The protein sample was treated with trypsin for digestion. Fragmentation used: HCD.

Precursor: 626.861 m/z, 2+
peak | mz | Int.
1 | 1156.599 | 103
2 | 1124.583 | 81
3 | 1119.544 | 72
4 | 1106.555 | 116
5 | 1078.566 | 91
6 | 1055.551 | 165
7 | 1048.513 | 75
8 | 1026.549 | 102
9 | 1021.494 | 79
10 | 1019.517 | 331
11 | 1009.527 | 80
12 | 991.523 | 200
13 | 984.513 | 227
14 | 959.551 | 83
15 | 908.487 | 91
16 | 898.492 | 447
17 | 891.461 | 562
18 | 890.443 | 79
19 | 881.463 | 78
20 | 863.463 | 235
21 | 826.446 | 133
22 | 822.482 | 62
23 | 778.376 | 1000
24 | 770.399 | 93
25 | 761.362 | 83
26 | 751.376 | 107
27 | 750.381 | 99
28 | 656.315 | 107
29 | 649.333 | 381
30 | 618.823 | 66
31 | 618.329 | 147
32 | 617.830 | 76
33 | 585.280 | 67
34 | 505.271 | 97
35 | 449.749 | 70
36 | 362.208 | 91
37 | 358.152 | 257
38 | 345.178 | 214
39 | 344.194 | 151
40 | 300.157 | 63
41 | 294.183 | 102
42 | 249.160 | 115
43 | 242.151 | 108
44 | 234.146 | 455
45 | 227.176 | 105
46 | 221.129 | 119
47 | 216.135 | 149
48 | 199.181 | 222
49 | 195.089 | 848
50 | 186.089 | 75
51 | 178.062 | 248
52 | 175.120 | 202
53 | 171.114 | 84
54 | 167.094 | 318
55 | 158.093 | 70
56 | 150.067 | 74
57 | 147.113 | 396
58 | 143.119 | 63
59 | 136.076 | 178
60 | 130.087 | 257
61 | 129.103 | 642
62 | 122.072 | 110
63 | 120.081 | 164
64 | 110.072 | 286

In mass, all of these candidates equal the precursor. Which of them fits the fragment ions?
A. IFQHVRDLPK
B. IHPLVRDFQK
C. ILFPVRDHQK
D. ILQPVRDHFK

D fits best.

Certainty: firm
Peak labels: imm(H) 110.072 | imm(F) 120.081 | y1-H2O 129.103 | y1-NH3 130.087 | y1 147.113 | a2 199.181 | b2 227.176 | y2 294.183 | y7^2 449.749 | y8-NH3^2 505.271 | b7 822.482 | y7-NH3 881.463 | y7 898.492 | b8 959.551 | y8-NH3 1009.527 | y8 1026.549
Probable co-eluting peptide: RLTYDEIQSK/2 at m/z 626.83, with y2 234.146 | b5 649.333 | b6 778.376 | b7 891.461 | b8 1019.517 | b9 1106.555